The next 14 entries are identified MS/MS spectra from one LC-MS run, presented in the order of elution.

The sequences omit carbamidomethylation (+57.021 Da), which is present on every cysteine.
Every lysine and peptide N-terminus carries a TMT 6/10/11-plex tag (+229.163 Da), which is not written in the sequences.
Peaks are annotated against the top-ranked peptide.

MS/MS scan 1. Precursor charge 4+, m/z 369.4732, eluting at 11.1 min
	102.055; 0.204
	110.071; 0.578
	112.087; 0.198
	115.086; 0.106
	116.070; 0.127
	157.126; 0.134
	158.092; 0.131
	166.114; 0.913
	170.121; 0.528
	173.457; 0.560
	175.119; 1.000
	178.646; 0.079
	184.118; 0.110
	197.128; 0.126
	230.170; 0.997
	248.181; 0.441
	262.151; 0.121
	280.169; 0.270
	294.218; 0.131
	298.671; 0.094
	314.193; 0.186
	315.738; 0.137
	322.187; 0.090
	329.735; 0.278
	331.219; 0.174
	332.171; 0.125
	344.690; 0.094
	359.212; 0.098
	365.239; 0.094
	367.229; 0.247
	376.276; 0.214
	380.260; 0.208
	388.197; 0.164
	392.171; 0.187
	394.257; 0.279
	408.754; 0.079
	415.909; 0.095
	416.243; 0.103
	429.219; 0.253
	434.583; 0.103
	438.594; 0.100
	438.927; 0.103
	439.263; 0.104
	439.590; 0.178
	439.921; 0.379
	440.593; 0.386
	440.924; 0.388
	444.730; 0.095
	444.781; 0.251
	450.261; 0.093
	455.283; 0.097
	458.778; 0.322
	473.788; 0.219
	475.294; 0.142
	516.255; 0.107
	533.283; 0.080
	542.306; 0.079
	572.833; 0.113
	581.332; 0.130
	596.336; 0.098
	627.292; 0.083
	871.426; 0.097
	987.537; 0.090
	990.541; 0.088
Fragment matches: y1 +R at 175.12; y2 +R at 331.22; y2++ at 166.11; y4++ +LD at 280.17; y5++ +E at 344.69; y7++ +AE at 444.73; b1++ +K at 294.22; b2++ +A at 329.74; b3++ +E at 394.26; b4++ +E at 458.78; b6++ +LD at 572.83; y1-NH3 at 158.09; y2-NH3 at 314.19; y3-NH3 at 429.22; y4-NH3 at 542.31; y7-NH3 at 871.43; b4-NH3++ at 450.26; immonium E at 102.06; immonium R-NH3 at 112.09; tag ion at 230.17
Leading candidate: KAEELDRR
Assignment confidence: very strong
Other possibilities: none found

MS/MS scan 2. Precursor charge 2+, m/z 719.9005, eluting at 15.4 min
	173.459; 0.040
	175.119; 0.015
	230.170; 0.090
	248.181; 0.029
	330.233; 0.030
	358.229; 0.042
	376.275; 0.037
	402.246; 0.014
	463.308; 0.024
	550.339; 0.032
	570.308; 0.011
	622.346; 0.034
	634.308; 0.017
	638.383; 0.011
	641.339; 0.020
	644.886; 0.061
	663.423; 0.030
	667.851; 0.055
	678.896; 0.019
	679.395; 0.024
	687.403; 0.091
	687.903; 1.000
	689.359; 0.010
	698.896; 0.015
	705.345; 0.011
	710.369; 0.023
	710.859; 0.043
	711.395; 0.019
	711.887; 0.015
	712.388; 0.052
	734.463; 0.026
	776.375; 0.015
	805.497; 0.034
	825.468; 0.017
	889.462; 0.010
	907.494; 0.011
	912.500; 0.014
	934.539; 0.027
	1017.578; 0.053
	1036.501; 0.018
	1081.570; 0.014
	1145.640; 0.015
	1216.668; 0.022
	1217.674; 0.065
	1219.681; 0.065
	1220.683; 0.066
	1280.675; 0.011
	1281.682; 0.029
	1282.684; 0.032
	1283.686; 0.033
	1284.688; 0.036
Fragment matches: y1 +K at 376.28; y2 +S at 463.31; y3 +S at 550.34; y4 +L at 663.42; y5 +A at 734.46; y6 +A at 805.50; y7 +E at 934.54; y8 +M(+15.99) at 1081.57; b1 +Q at 358.23; b3 +M(+15.99)E at 634.31; b4 +A at 705.35; b5 +A at 776.38; b6 +L at 889.46; y8-CH4SO at 1017.58; b3-CH4SO at 570.31; b6-CH4SO at 825.47; b7-CH4SO at 912.50; a1 at 330.23; precursor-CH4SO++ at 687.90; precursor-NH3++ at 711.40; tag ion at 230.17
Leading candidate: QM(+15.99)EAALSSK
Assignment confidence: strong
Other possibilities: none found

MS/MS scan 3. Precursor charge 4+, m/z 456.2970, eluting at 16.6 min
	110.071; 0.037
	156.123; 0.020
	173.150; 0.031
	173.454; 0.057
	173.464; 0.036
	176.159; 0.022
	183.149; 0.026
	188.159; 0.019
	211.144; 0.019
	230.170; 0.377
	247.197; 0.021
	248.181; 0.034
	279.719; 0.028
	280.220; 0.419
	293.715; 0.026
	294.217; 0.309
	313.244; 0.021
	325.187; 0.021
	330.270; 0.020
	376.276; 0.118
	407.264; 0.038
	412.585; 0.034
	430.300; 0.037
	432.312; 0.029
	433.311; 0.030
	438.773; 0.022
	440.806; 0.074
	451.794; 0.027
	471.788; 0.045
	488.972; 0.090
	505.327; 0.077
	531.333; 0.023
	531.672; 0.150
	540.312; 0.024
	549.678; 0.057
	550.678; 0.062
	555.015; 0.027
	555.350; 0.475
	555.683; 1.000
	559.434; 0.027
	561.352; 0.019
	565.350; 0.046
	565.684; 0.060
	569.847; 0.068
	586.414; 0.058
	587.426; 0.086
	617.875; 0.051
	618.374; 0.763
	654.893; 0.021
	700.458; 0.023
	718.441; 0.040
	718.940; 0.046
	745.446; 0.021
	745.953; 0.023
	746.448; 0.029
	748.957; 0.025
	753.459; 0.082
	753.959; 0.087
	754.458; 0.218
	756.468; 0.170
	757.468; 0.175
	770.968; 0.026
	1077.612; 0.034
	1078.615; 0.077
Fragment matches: y1 +K at 376.28; y3++ +FK at 440.81; y4++ +E at 505.33; y5++ +E at 569.85; y6++ +P at 618.37; y6+++ at 412.59; b1 +K at 587.43; b1++ at 294.22; b3++ +PE at 407.26; b4++ +E at 471.79; a1 at 559.43; precursor-H2O++++ at 451.79; tag ion at 230.17
Leading candidate: KPEEFKK
Assignment confidence: very strong
Other possibilities: none found

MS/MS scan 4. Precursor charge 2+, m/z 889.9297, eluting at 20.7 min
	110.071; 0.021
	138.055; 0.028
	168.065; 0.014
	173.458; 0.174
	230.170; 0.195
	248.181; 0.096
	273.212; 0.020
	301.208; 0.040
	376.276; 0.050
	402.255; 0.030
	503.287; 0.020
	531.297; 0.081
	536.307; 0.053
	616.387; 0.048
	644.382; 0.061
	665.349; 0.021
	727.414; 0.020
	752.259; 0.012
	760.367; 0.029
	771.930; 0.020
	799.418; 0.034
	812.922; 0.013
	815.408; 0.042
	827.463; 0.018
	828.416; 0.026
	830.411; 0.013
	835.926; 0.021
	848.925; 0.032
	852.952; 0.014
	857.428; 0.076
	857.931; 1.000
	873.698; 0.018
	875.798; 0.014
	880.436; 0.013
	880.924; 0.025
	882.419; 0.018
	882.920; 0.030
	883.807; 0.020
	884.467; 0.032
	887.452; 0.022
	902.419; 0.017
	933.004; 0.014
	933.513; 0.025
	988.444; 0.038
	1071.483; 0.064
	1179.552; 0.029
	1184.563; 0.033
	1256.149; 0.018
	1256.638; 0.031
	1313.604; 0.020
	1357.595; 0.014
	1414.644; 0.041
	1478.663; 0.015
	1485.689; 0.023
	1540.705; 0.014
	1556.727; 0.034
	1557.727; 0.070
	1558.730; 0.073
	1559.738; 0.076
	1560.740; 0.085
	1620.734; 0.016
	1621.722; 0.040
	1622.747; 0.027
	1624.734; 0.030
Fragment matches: y1 +K at 376.28; y2 +C at 536.31; y3 +E at 665.35; y4 +Y at 828.42; y5 +C at 988.44; y9 at 1478.66; b1 +A at 301.21; b2 +T at 402.26; b3 +E at 531.30; b4 +I at 644.38; y6-CH4SO at 1071.48; y7-CH4SO at 1184.56; y8-CH4SO at 1313.60; b5-CH4SO at 727.41; b6-CH4SO at 887.45; b8-CH4SO at 1179.55; a1 at 273.21; a4 at 616.39; precursor-CH4SO++ at 857.93; precursor-H2O++ at 880.92; tag ion at 230.17
Leading candidate: ATEIM(+15.99)CYECK
Assignment confidence: strong
Other possibilities: none found

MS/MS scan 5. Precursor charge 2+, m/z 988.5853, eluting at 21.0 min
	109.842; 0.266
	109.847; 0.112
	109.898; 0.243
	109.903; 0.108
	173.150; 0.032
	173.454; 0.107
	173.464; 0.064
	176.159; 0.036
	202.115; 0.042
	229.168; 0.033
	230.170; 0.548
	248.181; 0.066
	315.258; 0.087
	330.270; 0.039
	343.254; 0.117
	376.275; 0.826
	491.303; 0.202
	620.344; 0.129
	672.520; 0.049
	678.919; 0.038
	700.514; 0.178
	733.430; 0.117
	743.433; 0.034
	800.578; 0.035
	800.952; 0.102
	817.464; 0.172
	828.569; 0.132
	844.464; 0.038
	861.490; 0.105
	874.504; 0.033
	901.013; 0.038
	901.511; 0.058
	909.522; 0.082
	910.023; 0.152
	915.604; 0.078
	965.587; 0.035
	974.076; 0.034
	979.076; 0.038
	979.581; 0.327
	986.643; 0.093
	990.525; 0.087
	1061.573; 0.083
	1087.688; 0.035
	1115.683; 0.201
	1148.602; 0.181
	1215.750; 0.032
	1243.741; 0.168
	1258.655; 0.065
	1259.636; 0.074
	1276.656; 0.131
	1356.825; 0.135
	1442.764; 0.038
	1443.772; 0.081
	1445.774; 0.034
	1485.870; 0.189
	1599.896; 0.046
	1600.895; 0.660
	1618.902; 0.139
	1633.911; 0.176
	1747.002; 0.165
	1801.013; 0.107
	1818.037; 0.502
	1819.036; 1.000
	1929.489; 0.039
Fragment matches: y1 +K at 376.28; y2 +D at 491.30; y3 +E at 620.34; y4 +L at 733.43; y5 +Q at 861.49; y6 +E at 990.53; y7 +A at 1061.57; y8 +S at 1148.60; y9 +Q at 1276.66; y10 +K at 1633.91; y10++ at 817.46; b1 +I at 343.25; b2 +K at 700.51; b3 +Q at 828.57; b4 +S at 915.60; b5 +A at 986.64; b6 +E at 1115.68; b7 +Q at 1243.74; b8 +L at 1356.83; b8++ at 678.92; b9 +E at 1485.87; b9++ at 743.43; b10 +D at 1600.90; b10++ at 800.95; y5-NH3 at 844.46; y9-H2O at 1258.66; y9-NH3 at 1259.64; a1 at 315.26; a2 at 672.52; a3 at 800.58; a6 at 1087.69; a7 at 1215.75; precursor-H2O++ at 979.58; tag ion at 230.17
Leading candidate: IKQSAEQLEDK
Assignment confidence: very strong
Other possibilities: none found

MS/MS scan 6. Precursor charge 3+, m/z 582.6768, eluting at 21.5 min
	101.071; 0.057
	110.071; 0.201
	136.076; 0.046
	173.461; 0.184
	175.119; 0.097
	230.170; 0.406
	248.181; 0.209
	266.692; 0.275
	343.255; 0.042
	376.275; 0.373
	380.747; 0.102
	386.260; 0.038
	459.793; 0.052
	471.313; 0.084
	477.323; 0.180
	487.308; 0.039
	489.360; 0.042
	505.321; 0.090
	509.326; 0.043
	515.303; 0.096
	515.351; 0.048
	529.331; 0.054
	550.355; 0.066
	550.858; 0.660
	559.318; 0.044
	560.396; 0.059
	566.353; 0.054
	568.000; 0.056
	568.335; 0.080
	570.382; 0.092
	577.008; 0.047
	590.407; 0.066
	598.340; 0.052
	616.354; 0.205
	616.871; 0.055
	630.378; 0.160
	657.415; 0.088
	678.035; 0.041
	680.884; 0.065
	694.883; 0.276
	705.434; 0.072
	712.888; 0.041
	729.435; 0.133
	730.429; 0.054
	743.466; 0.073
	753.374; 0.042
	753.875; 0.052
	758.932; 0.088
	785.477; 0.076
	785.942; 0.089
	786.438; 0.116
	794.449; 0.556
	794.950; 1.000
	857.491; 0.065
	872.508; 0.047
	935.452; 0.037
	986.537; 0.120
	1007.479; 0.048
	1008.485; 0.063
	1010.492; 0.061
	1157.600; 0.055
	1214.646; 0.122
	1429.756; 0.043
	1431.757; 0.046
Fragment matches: y1 +K at 376.28; y2++ +R at 266.69; y4++ +ID at 380.75; y9++ at 680.88; b2 +GV at 386.26; b3 +E at 515.30; b4 +T at 616.35; b5 +L at 729.44; b6 +Q at 857.49; b7 +E at 986.54; b9 +ID at 1214.65; y2-NH3 at 515.35; y3-NH3 at 630.38; y4-NH3 at 743.47; y5-NH3 at 872.51; b4-H2O at 598.34; a3 at 487.31; immonium Q at 101.07; tag ion at 230.17
Leading candidate: GVETLQEIDRK
Assignment confidence: very strong
Other possibilities: none found

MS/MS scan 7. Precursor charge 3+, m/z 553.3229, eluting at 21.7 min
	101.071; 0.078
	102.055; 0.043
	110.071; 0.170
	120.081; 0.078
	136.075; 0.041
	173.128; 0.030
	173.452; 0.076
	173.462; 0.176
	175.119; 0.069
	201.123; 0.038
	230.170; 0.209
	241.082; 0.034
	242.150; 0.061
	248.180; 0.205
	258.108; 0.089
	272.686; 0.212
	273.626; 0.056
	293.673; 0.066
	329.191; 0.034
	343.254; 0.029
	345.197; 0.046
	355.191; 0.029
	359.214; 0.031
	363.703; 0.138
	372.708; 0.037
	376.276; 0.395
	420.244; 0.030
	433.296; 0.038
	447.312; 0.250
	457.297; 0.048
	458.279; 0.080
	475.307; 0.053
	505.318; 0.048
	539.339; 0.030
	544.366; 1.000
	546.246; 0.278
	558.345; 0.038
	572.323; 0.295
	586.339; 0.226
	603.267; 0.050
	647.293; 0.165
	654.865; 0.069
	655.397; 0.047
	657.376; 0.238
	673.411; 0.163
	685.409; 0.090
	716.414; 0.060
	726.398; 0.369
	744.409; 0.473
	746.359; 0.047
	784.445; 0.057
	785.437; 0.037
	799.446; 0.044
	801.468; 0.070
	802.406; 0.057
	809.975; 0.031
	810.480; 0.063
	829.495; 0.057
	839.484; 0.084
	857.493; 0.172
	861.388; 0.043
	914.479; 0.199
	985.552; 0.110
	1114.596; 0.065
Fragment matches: y1 +K at 376.28; y2 +A at 447.31; y3 +P at 544.37; y3++ at 272.69; y4 +E at 673.41; y5 +Q at 801.47; b1 +D at 345.20; b2 +L at 458.28; b3 +Q at 586.34; b4 +A at 657.38; b5 +S at 744.41; b6 +L at 857.49; b7 +Q at 985.55; b8 +E at 1114.60; y4-H2O at 655.40; y5-NH3 at 784.45; b5-H2O at 726.40; b6-H2O at 839.48; a3 at 558.35; a5 at 716.41; a6 at 829.50; SL-CO internal at 173.13; SL internal at 201.12; LQ internal at 242.15; QE internal at 258.11; immonium Q at 101.07; immonium E at 102.06; tag ion at 230.17
Leading candidate: DLQASLQEPAK
Assignment confidence: very strong
Other possibilities: none found

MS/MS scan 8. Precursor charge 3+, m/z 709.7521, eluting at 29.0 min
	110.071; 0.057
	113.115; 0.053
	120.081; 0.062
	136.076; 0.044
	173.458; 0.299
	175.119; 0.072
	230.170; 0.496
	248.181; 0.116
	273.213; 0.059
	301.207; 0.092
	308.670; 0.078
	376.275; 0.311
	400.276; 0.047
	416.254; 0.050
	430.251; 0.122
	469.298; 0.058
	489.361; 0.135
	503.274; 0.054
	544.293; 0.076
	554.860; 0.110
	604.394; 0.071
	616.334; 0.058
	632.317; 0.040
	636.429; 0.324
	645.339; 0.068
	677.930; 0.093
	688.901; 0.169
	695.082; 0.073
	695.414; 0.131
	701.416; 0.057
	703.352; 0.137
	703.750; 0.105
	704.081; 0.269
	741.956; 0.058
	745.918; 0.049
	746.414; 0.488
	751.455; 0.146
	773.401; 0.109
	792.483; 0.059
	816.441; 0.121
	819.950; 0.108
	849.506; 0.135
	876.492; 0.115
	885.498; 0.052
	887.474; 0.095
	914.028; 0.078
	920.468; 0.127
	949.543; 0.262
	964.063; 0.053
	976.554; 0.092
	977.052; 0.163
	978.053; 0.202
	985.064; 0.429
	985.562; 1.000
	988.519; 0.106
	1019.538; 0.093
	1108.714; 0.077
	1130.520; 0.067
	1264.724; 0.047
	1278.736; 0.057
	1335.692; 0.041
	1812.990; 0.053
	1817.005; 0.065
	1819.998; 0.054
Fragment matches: y1 +K at 376.28; y2 +L at 489.36; y3 +F at 636.43; y4 +D at 751.46; y5 +K at 1108.71; y5++ at 554.86; y6++ +V at 604.39; y7++ +F at 677.93; y8++ +Q at 741.96; y9++ +T at 792.48; y10++ +N at 849.51; y11++ +E at 914.03; b1 +A at 301.21; b2 +E at 430.25; b3 +N at 544.29; b4 +T at 645.34; b5 +Q at 773.40; b6 +F at 920.47; b7 +V at 1019.54; b8++ +K at 688.90; b9++ +D at 746.41; b10++ +F at 819.95; b11++ +L at 876.49; a1 at 273.21; precursor-H2O+++ at 703.75; precursor-NH3+++ at 704.08; immonium F at 120.08; tag ion at 230.17
Leading candidate: AENTQFVKDFLK
Assignment confidence: very strong
Other possibilities: none found

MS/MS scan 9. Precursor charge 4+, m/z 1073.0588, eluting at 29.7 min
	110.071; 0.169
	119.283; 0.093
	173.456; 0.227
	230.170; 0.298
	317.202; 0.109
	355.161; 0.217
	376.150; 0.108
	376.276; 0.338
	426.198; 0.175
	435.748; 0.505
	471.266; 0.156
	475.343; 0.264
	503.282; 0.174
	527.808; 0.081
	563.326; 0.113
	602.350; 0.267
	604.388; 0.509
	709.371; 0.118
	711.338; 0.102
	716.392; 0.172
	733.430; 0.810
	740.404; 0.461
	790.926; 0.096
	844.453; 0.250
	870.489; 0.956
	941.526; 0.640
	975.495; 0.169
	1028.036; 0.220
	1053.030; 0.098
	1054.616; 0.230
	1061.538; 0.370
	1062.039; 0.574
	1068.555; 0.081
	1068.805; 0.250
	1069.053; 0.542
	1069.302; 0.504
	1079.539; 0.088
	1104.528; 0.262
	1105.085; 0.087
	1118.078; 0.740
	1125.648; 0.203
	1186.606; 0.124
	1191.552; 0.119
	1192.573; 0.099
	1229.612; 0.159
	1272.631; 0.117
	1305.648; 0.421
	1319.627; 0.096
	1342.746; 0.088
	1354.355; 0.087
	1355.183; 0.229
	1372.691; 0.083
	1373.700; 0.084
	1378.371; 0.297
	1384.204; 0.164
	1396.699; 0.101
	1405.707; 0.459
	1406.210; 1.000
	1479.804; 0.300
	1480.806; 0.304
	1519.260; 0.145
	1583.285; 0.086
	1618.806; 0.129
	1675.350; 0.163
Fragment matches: y1 +K at 376.28; y2 +V at 475.34; y3 +E at 604.39; y4 +E at 733.43; y5 +H at 870.49; y5++ at 435.75; y6 +A at 941.53; y6++ at 471.27; y7 +L at 1054.62; y7++ at 527.81; y8 +A at 1125.65; y8++ at 563.33; y11 +PEQ at 1479.80; y11++ at 740.40; y12++ +T at 790.93; y16++ at 1028.04; b1 +S at 317.20; b2 +W at 503.28; b3 +V at 602.35; b4 +N at 716.39; b5 +Q at 844.45; b6 +M at 975.50; b7 +E at 1104.53; b9 +SQ at 1319.63; b15++ at 1061.54; b16++ +L at 1118.08; b19++ +PYD at 1305.65; b20++ +V at 1355.18; b21++ +T at 1405.71; b15-NH3++ at 1053.03; b21-H2O++ at 1396.70; precursor-H2O++++ at 1068.56; precursor-NH3++++ at 1068.81; PEQ internal at 355.16; PYD internal at 376.15; PEQA internal at 426.20; immonium H at 110.07; tag ion at 230.17; b15++ isotope at 1062.04; precursor-NH3++++ isotope at 1069.05; precursor-NH3++++ 2nd isotope at 1069.30; b21++ isotope at 1406.21; y11 isotope at 1480.81
Leading candidate: SWVNQMESQTGEASKLPYDVTPEQALAHEEVK
Assignment confidence: very strong
Other possibilities: none found

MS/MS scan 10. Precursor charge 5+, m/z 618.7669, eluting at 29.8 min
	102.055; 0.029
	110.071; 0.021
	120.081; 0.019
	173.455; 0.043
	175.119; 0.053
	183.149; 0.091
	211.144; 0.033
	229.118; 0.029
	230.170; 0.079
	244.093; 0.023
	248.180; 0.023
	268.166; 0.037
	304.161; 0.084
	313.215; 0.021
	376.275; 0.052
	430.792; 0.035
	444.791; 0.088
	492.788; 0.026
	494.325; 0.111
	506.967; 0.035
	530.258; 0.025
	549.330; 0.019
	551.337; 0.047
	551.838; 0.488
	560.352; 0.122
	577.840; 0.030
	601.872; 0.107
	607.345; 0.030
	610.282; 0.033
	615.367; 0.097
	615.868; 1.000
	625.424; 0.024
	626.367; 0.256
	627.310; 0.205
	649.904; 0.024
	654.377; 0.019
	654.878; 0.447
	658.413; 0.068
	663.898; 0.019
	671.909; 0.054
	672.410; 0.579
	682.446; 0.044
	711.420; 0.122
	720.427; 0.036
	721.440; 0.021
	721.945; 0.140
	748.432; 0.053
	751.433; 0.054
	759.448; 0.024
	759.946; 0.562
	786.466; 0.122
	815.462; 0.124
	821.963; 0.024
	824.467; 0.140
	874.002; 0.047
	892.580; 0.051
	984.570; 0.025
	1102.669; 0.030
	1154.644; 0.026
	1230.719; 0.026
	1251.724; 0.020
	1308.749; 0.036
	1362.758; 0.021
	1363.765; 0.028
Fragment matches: y1 +R at 175.12; y2 +E at 304.16; y4 +PE at 530.26; y5 +P at 627.31; y6 +K at 984.57; y6++ at 492.79; y7++ +L at 549.33; y8++ +G at 577.84; y9 +P at 1251.72; y9++ at 626.37; y10 +G at 1308.75; y10++ at 654.88; y11++ +L at 711.42; y12++ +P at 759.95; y12+++ at 506.97; y13++ +E at 824.47; y14++ +V at 874.00; b4++ at 444.79; b5++ +V at 494.33; b6 +D at 1102.67; b6++ at 551.84; b7 +Q at 1230.72; b7++ at 615.87; b8++ +L at 672.41; b9++ +V at 721.95; b10++ +E at 786.47; y5-NH3 at 610.28; y12-NH3++ at 751.43; y13-H2O++ at 815.46; b8-NH3++ at 663.90; precursor-NH3^5 at 615.37; PL-CO internal at 183.15; PL internal at 211.14; VE internal at 229.12; DQ internal at 244.09; PLG internal at 268.17; PGLK internal at 625.42; immonium E at 102.06; tag ion at 230.17
Leading candidate: KMGLVDQLVEPLGPGLKPPEER
Assignment confidence: very strong
Other possibilities: none found

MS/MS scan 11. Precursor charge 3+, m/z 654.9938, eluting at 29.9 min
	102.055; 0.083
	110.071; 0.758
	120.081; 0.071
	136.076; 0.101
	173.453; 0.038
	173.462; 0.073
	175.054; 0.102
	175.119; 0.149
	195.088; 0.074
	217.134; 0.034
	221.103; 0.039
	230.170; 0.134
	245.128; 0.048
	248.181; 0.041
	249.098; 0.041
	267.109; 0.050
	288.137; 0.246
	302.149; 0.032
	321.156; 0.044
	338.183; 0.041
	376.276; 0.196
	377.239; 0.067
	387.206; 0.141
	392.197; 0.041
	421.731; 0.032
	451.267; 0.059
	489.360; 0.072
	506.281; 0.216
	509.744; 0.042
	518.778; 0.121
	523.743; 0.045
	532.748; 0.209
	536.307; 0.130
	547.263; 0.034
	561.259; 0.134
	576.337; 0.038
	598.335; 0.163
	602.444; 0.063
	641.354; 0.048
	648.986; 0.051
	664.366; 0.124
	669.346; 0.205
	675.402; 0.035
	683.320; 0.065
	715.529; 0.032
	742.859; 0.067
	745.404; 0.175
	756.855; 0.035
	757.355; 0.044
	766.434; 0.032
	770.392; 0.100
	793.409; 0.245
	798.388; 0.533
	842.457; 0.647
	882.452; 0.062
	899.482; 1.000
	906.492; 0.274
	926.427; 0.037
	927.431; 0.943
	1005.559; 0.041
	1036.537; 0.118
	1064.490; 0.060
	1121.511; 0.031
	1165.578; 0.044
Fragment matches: y1 +R at 175.12; y2 +Y at 338.18; y3 +L at 451.27; y4 +F at 598.34; y5 +F at 745.40; y6 +P at 842.46; y6++ at 421.73; y7 +G at 899.48; y8 +H at 1036.54; y9 +E at 1165.58; b1 +F at 377.24; b2 +E at 506.28; b3 +Y at 669.35; b4 +E at 798.39; b5 +E at 927.43; b6 +H at 1064.49; b6++ at 532.75; b7 +G at 1121.51; b7++ at 561.26; b9++ +PF at 683.32; b10++ +F at 756.86; y2-NH3 at 321.16; y7-NH3 at 882.45; b6-H2O++ at 523.74; a3 at 641.35; a4 at 770.39; precursor-H2O+++ at 648.99; HG internal at 195.09; PF-CO internal at 217.13; PF internal at 245.13; EH-H2O internal at 249.10; EH internal at 267.11; GPF internal at 302.15; PFF internal at 392.20; immonium E at 102.06; immonium H at 110.07; immonium F at 120.08; immonium Y at 136.08; tag ion at 230.17; b10++ isotope at 757.36
Leading candidate: FEYEEHGPFFLYR
Assignment confidence: very strong
Other possibilities: none found

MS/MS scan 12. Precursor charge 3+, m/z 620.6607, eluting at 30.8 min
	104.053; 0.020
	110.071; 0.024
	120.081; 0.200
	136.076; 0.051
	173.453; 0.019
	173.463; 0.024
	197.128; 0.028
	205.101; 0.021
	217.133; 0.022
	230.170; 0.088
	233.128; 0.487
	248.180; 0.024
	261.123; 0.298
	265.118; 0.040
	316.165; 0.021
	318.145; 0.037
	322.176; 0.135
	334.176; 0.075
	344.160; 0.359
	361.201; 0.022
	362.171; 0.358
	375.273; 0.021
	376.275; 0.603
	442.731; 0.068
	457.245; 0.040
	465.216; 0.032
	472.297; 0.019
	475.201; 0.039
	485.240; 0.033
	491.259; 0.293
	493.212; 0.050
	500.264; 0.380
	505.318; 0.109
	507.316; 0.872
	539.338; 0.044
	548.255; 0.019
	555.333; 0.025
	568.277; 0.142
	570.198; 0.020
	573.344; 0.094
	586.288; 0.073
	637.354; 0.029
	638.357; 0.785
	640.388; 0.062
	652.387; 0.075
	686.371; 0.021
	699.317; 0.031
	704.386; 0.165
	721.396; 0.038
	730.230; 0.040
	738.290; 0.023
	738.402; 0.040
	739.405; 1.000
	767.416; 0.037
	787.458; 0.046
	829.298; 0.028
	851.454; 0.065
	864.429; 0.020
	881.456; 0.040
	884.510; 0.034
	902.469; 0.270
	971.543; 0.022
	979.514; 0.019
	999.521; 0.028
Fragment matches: y1 +K at 376.28; y2 +E at 505.32; y3 +F at 652.39; y4 +D at 767.42; y5 +N at 881.46; b2 +EL at 472.30; b3 +T at 573.34; b4 +M at 704.39; b5 +F at 851.45; b6 +Q at 979.51; y5-NH3 at 864.43; b3-H2O at 555.33; b4-H2O at 686.37; immonium M at 104.05; immonium F at 120.08; tag ion at 230.17
Leading candidate: ELTMFQNDFEK
Assignment confidence: very strong
Other possibilities: none found

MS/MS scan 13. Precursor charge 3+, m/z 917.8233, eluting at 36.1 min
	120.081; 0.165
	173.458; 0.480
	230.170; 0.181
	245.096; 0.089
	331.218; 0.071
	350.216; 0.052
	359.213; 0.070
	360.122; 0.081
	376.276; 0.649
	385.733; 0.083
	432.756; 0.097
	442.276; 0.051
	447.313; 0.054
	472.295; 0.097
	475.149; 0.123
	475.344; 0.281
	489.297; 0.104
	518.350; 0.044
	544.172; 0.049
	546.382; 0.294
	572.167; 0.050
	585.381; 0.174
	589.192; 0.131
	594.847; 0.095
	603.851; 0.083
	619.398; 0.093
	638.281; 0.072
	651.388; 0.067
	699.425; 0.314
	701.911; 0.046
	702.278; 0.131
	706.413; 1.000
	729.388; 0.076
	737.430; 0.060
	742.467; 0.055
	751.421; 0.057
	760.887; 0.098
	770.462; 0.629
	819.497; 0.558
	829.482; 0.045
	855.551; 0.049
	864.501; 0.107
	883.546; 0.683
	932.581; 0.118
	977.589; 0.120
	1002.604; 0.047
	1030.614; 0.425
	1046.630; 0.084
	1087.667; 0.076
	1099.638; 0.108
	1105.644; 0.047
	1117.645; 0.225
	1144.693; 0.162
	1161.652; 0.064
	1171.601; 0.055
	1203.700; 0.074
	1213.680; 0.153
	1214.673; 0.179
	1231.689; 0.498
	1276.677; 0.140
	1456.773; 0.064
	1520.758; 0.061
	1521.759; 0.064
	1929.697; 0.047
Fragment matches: y1 +K at 376.28; y2 +V at 475.34; y3 +A at 546.38; y4 +C at 706.41; y5 +I at 819.50; y6 +L at 932.58; y7 +N at 1046.63; y8 +D at 1161.65; y9 +D at 1276.68; y11 +PM(+15.99) at 1520.76; y11++ at 760.89; b1 +E at 359.21; b2 +L at 472.30; b3 +L at 585.38; b4 +N at 699.43; b5 +A at 770.46; b6 +L at 883.55; b7 +F at 1030.61; b8 +S at 1117.65; b9 +N at 1231.69; y11-CH4SO at 1456.77; b8-H2O at 1099.64; b9-H2O at 1213.68; b9-NH3 at 1214.67; a1 at 331.22; a5 at 742.47; a6 at 855.55; a9 at 1203.70; PM(+15.99) internal at 245.10; PM(+15.99)D internal at 360.12; PM(+15.99)DD internal at 475.15; PM(+15.99)DDN internal at 589.19; PM(+15.99)DDNL internal at 702.28; immonium F at 120.08; tag ion at 230.17; y11 isotope at 1521.76
Leading candidate: ELLNALFSNPM(+15.99)DDNLICAVK
Assignment confidence: very strong
Other possibilities: none found

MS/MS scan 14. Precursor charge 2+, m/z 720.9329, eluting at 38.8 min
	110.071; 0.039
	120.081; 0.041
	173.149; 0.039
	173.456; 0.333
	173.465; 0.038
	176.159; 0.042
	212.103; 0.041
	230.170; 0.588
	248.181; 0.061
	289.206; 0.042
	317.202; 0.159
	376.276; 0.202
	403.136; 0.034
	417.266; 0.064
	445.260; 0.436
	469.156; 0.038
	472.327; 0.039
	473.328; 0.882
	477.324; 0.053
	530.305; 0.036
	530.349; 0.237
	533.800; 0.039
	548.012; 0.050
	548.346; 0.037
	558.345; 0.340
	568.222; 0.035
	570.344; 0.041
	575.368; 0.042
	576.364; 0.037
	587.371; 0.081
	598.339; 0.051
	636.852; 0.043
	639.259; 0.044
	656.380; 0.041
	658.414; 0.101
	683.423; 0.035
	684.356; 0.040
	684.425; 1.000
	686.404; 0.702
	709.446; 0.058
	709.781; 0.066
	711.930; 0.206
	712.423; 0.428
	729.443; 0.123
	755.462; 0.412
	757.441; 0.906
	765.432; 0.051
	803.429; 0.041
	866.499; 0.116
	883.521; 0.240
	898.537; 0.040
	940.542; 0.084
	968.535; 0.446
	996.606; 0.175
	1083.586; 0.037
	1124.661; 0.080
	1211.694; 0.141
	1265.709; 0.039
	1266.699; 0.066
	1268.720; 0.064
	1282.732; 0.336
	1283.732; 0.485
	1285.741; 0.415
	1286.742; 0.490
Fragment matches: y1 +K at 376.28; y2 +P at 473.33; y3 +N at 587.37; y4 +P at 684.43; y5 +A at 755.46; y6 +Q at 883.52; y7 +I at 996.61; y8 +Q at 1124.66; b1 +S at 317.20; b2 +Q at 445.26; b3 +I at 558.35; b4 +Q at 686.40; b5 +A at 757.44; b7 +PN at 968.54; y3-NH3 at 570.34; y6-NH3 at 866.50; a1 at 289.21; a2 at 417.27; a3 at 530.35; a5 at 729.44; a7 at 940.54; precursor-H2O++ at 711.93; precursor-NH3++ at 712.42; PN internal at 212.10; tag ion at 230.17
Leading candidate: SQIQAPNPK
Assignment confidence: very strong
Other possibilities: none found

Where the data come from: The sample material stems from Homo sapiens. Protease: trypsin. Mass spectrometer Orbitrap Fusion, fragmentation HCD.